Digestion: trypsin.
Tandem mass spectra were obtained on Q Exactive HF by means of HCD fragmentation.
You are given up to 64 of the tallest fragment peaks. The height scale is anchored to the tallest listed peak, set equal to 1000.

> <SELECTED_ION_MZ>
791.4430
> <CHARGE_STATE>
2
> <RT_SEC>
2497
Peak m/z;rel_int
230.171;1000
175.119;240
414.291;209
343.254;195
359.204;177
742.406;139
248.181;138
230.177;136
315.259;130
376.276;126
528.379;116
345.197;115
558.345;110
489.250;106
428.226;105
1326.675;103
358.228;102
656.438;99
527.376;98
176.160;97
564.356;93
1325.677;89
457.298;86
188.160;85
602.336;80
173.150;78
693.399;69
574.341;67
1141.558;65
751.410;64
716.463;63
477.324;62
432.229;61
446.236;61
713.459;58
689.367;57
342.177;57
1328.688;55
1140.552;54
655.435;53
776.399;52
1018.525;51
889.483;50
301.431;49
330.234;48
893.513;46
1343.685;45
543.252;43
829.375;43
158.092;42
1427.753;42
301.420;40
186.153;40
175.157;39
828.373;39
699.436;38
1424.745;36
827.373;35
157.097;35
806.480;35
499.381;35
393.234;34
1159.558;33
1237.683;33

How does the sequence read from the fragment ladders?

The neutral mass is 1580.871 Da for the 2+ precursor at m/z 791.4430.

With water plus a proton (19.018) as the starting point, the y ladder from the C-terminus reads:
y1 376.276: +357.258 = K(+229.16)
y2 477.324: +101.048 = T
y3 564.356: +87.032 = S
y4 693.399: +129.043 = E
y5 806.480: +113.081 = L/I
y6 893.513: +87.033 = S
y? 1237.683: +344.170 = an unresolved gap
The last y ion falls 344.20 short of MH+, which corresponds to D with the terminal +229.16

In the b series, reading runs from the N-terminus and begins at a proton (1.007):
b1 345.197: +344.190 = D with the terminal +229.16
b2 432.229: +87.032 = S
b3 489.250: +57.021 = G
b4 602.336: +113.086 = L/I
b5 689.367: +87.031 = S
b6 776.399: +87.032 = S
b7 889.483: +113.084 = L/I
b8 1018.525: +129.042 = E
Delta (MH+ - H2O - last b): 545.34 = an unresolved gap

Peptide match [+229.1629]-DSGLSSLESTK[+229.1629]; calc. mass 1580.866 Da. The mass differences alone cannot distinguish L from I.

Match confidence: confident, 99%
Matched peaks:
- intact tag, 230.171
- b1, 345.197
- y1, 376.276
- b2, 432.229
- y2, 477.324
- b3, 489.250
- y3, 564.356
- a4, 574.341
- b4, 602.336
- b5, 689.367
- y4, 693.399
- b6, 776.399
- y5, 806.480
- b7, 889.483
- y6, 893.513
- b8, 1018.525
- y10, 1237.683